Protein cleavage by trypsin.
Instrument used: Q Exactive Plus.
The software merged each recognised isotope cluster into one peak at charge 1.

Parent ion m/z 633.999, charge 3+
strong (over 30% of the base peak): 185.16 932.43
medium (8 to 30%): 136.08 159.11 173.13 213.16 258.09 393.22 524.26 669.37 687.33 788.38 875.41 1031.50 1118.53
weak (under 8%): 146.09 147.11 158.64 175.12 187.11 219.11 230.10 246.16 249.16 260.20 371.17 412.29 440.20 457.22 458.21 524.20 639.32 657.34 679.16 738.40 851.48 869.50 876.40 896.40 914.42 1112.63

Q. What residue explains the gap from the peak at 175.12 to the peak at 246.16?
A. For a gap of 71.04, the match is alanine (A), with residue mass 71.04.

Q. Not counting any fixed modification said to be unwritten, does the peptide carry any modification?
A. Yes, carbamidomethylation on C6.

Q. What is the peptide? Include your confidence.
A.
1. VLKAPC[Carbamidomethyl]ISVGSTYMFAR | near certain, 99%

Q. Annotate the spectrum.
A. 136.08 imm. Y; 159.11 SV-CO internal; 175.12 y1; 185.16 a2; 187.11 SV internal; 213.16 b2; 219.11 FA internal; 230.10 PC[Carbamidomethyl]-CO internal; 246.16 y2; 258.09 PC[Carbamidomethyl] internal; 371.17 PC[Carbamidomethyl]I internal; 393.22 y3; 412.29 b4; 458.21 y8-NH3 2+; 524.26 y4; 669.37 b6; 687.33 y5; 788.38 y6; 851.48 b8-H2O; 869.50 b8; 875.41 y7; 914.42 y8-H2O; 932.43 y8; 1031.50 y9; 1112.63 b11; 1118.53 y10

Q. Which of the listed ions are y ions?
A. y1, y2, y3, y4, y5, y6, y7, y8, y9 and y10.